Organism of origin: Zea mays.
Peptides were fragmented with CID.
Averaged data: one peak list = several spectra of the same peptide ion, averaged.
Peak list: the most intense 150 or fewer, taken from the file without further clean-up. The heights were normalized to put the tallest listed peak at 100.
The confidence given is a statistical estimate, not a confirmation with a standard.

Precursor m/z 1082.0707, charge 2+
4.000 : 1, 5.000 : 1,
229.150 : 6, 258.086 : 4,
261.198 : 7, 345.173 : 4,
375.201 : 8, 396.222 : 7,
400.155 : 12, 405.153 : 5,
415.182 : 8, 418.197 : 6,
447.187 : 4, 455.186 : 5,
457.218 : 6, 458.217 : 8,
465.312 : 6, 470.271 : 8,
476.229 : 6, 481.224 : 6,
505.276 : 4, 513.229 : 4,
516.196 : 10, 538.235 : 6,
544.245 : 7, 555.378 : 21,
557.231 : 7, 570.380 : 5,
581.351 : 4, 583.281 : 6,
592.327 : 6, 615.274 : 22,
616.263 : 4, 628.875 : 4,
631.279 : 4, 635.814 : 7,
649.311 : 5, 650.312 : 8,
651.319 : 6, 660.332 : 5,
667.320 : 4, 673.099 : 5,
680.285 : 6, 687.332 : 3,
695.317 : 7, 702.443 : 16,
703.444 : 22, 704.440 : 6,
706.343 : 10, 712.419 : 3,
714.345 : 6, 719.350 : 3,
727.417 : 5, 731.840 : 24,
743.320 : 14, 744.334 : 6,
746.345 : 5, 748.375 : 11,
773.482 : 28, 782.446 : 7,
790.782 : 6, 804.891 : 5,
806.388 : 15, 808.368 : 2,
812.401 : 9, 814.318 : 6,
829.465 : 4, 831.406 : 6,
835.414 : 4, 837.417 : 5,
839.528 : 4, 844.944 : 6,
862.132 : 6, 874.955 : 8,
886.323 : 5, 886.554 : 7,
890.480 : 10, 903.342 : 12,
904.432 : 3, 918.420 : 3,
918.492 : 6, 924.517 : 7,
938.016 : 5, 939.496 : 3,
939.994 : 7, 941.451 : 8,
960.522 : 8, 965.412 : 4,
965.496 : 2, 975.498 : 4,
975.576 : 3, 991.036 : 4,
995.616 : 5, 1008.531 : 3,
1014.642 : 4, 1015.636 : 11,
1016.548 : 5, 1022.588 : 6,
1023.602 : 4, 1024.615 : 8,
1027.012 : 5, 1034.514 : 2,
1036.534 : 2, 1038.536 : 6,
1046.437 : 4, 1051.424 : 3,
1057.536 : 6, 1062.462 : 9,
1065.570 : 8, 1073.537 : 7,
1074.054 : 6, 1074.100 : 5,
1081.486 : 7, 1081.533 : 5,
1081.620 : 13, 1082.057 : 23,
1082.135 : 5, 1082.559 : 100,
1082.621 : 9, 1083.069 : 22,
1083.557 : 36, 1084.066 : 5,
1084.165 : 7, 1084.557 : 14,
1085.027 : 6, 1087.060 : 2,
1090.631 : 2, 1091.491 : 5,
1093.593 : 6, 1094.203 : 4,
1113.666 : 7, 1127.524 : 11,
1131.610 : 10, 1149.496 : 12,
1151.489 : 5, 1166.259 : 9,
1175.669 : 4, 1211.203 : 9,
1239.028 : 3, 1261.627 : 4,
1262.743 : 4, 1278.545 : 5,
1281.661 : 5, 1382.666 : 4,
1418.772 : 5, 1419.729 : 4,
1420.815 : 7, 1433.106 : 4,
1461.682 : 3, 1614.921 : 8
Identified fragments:
m/z 773.482: y7
m/z 1082.057: precursor++
m/z 615.274: b6
m/z 555.378: y5
m/z 702.443: y6
m/z 743.320: b7
m/z 903.342: b8
m/z 1149.496: b10
m/z 874.955: y15++
m/z 415.182: b4
m/z 375.201: FVQ internal
m/z 1113.666: y10
m/z 1073.537: precursor-NH3++
m/z 886.554: y8
m/z 924.517: y16++
m/z 544.245: b5
m/z 1420.815: y12
m/z 744.334: b7 iso1
m/z 1038.536: y18++
m/z 1074.054: precursor-NH3++ iso1
m/z 886.323: b8-NH3
m/z 1014.642: y9
m/z 1461.682: b13
Interpretation: SPMVEAQC[+57.0215]FVQLAFPVVLK
Conf.: 0.99
Elemental formula: C100H159N23O26S2 | Intensity explained: 21% | Bonds covered: 13 of 18 | Stretches of unproven order: P2-M3, P15-K19